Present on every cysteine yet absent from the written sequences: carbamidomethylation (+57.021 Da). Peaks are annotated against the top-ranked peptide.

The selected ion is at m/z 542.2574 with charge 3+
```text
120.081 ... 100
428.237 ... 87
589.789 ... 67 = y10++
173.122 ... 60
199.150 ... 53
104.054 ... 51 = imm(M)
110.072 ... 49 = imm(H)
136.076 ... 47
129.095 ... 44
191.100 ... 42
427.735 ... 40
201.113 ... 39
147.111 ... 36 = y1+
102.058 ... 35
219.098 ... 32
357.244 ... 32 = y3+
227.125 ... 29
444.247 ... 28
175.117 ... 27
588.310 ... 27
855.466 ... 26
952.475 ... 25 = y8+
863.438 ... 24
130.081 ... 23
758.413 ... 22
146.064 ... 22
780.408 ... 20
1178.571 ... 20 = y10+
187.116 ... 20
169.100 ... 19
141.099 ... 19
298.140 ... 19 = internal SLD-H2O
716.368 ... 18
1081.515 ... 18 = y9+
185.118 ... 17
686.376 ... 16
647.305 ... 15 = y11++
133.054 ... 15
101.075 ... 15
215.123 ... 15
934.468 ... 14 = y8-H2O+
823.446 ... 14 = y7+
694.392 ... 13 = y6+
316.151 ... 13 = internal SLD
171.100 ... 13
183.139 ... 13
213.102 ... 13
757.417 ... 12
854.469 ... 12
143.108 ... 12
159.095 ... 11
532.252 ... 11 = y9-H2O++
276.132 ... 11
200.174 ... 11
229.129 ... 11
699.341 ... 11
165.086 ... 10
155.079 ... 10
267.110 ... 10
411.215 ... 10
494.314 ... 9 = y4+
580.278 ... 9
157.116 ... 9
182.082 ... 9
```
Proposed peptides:
#1 MSLDPEEEAEHPIK | confident
Chemical formula: C69H109N17O26S; Calculated monoisotopic mass: 1623.7450 Da; Mass error: +3.3 ppm; Intensity explained: 26%; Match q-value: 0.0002; Taxon: Homo sapiens; Neutral mass: 1623.750 Da; Termini: one end was not made by the enzyme; Order taken from the database: M1-L3, A9-E10, P12-I13

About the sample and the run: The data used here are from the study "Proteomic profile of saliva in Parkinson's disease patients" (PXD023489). The biological source of the sample is Homo sapiens. Sample conditions: material: saliva. For digestion, trypsin was used. The spectra were recorded on Q Exactive.